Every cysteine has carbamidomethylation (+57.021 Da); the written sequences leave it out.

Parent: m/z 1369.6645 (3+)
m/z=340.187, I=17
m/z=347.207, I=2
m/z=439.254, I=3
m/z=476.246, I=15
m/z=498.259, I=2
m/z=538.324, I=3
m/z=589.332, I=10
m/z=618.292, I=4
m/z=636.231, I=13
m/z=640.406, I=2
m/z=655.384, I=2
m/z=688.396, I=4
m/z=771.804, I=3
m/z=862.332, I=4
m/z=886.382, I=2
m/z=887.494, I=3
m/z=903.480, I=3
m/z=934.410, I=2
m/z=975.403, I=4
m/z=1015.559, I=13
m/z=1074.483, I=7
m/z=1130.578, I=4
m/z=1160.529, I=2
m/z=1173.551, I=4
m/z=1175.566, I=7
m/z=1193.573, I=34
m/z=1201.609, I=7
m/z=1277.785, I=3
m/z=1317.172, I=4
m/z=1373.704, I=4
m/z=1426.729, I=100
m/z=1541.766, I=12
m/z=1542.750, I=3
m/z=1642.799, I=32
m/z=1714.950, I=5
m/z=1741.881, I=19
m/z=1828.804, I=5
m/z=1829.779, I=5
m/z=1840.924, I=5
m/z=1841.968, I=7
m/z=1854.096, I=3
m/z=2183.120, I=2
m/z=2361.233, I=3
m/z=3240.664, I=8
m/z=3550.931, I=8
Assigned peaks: 347.207 is y3+, 476.246 is y4+, 589.332 is y5+, 688.396 is y6+, 887.494 is y8+, 1015.559 is y9+, 1130.578 is y10+, 1201.609 is y11+, 1426.729 is y13+, 1541.766 is y14+, 1642.799 is y15+, 1741.881 is y16+, 1840.924 is y17+, 1193.573 is b11+, 1828.804 is b16+, 1175.566 is b11-H2O+, 340.187 is int(PEI), 439.254 is int(PEIV), 538.324 is int(PEIVV), 618.292 is int(PGTFTN), 636.231 is int(PDYME)
Peptide: FMPGTFTNPSLPDYMEPEIVVVTDPQADQQAVIEATR
Est. probability: 90%
Modified residues: none | Formula: C182H280N44O60S2 | Calculated mass: 4105.9653 Da | Backbone bonds with an ion: 15 of 36 | Species: Nitrososphaera viennensis | Observed mass: 4105.972 Da

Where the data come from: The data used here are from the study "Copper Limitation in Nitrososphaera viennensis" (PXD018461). Derived from Nitrososphaera viennensis EN76. Sample details: strain: EN76; material: cells; treatment: copper limitation (TETA chelator); time: 13 days; extract: TRIzol protein extract. Protein cleavage by trypsin. Tandem mass spectra were obtained on Q Exactive Plus. Where isotope peaks gave a fragment's charge, it was converted to its singly charged m/z.